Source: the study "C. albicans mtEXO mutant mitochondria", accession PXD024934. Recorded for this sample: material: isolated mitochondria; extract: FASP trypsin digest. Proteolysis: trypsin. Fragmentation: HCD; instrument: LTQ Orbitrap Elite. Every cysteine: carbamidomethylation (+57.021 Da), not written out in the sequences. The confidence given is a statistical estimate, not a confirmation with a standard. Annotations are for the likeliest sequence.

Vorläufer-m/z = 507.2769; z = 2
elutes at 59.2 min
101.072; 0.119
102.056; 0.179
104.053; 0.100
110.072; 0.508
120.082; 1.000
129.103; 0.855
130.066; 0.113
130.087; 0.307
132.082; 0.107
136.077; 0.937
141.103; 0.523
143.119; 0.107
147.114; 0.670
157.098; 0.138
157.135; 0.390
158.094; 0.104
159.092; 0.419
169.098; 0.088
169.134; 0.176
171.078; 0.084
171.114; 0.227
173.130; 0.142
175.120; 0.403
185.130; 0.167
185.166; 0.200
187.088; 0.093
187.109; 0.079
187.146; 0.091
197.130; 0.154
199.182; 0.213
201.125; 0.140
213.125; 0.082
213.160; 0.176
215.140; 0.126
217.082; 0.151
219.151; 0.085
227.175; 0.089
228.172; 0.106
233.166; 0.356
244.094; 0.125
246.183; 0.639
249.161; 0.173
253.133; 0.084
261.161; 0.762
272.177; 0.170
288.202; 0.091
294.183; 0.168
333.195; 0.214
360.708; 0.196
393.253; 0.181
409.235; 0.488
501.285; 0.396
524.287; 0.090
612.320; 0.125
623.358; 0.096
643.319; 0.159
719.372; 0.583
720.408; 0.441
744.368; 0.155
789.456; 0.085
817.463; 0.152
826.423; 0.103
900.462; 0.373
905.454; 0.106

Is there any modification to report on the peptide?
Nope.

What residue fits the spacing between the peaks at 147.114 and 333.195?
The gap is 186.081, which matches tryptophan (W), residue mass 186.079.

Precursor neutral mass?
From (m/z − 1.00728) × 2 we get 1012.539 Da.

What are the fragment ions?
mz,ion
101.072,imm Q
129.103,y1-H2O+
130.087,y1-NH3+
143.119,a2+
147.114,y1+
159.092,imm W
171.114,b2+
333.195,y2+
501.285,y4+
612.320,y5-NH3+
744.368,y6+
900.462,y8+

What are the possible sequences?
IGVDQPAWK
Conf.: near certain, 99%

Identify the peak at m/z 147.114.
The ion at m/z 147.114 is y1+, corresponding to the last residue (K), charge 1+.

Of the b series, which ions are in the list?
b2.

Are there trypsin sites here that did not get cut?
None present.

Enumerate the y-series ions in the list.
y1, y2, y4, y6 and y8.